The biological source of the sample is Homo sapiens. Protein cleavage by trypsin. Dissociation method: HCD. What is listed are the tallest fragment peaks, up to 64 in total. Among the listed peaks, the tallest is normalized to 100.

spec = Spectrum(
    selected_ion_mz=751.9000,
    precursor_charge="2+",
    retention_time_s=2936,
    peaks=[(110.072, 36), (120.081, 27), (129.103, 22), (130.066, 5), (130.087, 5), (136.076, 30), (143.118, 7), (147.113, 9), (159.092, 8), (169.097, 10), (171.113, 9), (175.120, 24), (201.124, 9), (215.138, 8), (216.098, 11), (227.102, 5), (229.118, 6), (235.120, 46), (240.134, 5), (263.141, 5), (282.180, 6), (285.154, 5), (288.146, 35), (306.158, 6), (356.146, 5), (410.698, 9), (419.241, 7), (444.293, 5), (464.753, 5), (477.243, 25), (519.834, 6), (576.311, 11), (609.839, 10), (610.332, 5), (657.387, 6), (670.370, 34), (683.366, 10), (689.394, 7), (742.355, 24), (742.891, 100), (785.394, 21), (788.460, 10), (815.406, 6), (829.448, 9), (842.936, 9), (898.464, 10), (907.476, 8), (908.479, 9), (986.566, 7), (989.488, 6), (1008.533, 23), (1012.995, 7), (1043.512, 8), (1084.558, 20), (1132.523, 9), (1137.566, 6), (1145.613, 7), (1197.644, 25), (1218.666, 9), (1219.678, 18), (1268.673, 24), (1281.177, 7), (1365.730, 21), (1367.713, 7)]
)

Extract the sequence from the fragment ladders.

Precursor m/z 751.9000, charge 2+, neutral mass 1501.785 Da.

From a start of water plus a proton (19.018), the y ions read from the C-terminal end:
y1 175.120: +156.102 = R
y 670.370: +495.250 = an open gap
y 785.394: +115.024 = D
y 898.464: +113.070 = L/I
y 1084.558: +186.094 = W
y 1197.644: +113.086 = L/I
y 1268.673: +71.029 = A
y 1365.730: +97.057 = P
Difference between MH+ and the last y ion: 137.06 = H

b ions: N-terminus first, starting mass one proton (1.007):
b2 235.120: +234.113 = maybe A + Y, or F + S, or H + P; order not shown
b3 306.158: +71.038 = A
b4 419.241: +113.083 = L/I

So far the sequence reads HPALWLD<gap 495.250>R, with masses in place of the unread parts. Leu and Ile weigh the same, so both are written L.

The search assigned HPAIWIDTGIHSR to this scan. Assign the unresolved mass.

495.250 Da is TGIHS, whose residues add up to 495.244.
Its calculated mass is 1501.779 Da, and the precursor gives 1501.785.

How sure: confident, 99%
Fragment matches: immonium H = 110.072 | int(GI-CO) = 143.118 | immonium W = 159.092 | int(PA) = 169.097 | int(GI) = 171.113 | y1 = 175.120 | int(ID-CO) = 201.124 | int(ID) = 229.118 | b2 = 235.120 | int(PAI) = 282.180 | b3-H2O = 288.146 | b3 = 306.158 | b4 = 419.241 | y6 = 670.370 | y12++ = 683.366 | precursor-H2O++ = 742.891 | y7 = 785.394 | y8 = 898.464 | y9 = 1084.558 | y10 = 1197.644 | y11 = 1268.673 | y12 = 1365.730